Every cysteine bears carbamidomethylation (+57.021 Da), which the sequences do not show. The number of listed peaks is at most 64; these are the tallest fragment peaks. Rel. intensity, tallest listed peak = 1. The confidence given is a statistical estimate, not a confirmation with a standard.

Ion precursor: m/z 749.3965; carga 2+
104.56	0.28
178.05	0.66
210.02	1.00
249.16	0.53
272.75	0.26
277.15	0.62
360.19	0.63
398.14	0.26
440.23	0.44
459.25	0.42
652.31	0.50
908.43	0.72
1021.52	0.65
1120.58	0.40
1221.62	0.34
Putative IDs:
1. IYTVIQQPDHQR: 0.99
Modifications: none; Formula: C66H104N20O20; Theoretical neutral mass: 1496.7736 Da; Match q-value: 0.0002; Order not shown by the fragments: I1-Y2, P8-D9, H10-R12
Identified fragments:
104.56	0.28 <?>
178.05	0.66 <?>
210.02	1.00 <?>
249.16	0.53 <a2>
272.75	0.26 <?>
277.15	0.62 <b2>
360.19	0.63 <b3-H2O>
398.14	0.26 <?>
440.23	0.44 <y3>
459.25	0.42 <b4-H2O>
652.31	0.50 <y5>
908.43	0.72 <y7>
1021.52	0.65 <y8>
1120.58	0.40 <y9>
1221.62	0.34 <y10>

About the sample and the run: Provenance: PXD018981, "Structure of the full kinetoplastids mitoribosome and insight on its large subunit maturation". The study's record names Leishmania tarentolae and Trypanosoma cruzi cruzi. The peptides result from digestion with trypsin. Note that the instrument was Q Exactive.